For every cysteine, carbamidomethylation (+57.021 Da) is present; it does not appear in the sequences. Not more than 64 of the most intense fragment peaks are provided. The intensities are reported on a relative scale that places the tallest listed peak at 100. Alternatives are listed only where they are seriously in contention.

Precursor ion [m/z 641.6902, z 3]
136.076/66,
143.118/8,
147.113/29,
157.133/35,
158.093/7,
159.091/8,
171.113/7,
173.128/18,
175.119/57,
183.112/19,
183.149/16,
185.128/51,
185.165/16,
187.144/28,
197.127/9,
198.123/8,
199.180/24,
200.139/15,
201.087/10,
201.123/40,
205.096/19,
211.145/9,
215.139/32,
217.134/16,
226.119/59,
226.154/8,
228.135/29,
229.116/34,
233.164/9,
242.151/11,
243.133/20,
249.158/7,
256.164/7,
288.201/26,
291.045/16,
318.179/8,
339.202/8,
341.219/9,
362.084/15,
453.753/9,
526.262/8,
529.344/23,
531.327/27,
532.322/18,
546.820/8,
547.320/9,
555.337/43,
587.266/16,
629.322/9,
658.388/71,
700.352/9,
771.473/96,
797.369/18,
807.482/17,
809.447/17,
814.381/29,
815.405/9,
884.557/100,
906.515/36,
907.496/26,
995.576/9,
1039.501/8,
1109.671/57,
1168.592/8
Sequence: LAAESDLNPQLLEQLLR (prob. 99%)
PTMs: none | Precursor mass error: +0.8 ppm | Intensity explained: 63% | Backbone bonds with an ion: 11 of 16 | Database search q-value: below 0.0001 | Protein: Cuticle protein 6 (A0A7M7HEC3) | Precursor neutral mass: 1922.049 Da | Order not shown by the fragments: L1-A2, E4-D6, P9-Q10, Q14-L15
Assignments: 157.133 a2, 158.093 y1-NH3, 175.119 y1, 185.128 b2, 198.123 internal PQ-CO, 200.139 internal LN-CO, 201.087 internal AE, 201.123 internal DL-CO, 215.139 internal LE-CO, 226.119 internal PQ, 228.135 internal LN, 229.116 internal DL, 242.151 internal QL, 243.133 internal LE, 256.164 b3, 288.201 y2, 339.202 internal PQL, 529.344 y4, 546.820 y9-NH3++, 547.320 y9-NH3++ 13C, 555.337 y9++, 587.266 b6, 658.388 y5, 700.352 b7, 771.473 y6, 797.369 b8-NH3, 814.381 b8, 884.557 y7, 995.576 y8-NH3, 1039.501 b10, 1109.671 y9

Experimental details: Organism of origin: Nasonia vitripennis. Digest: trypsin. Data were collected on Q Exactive HF.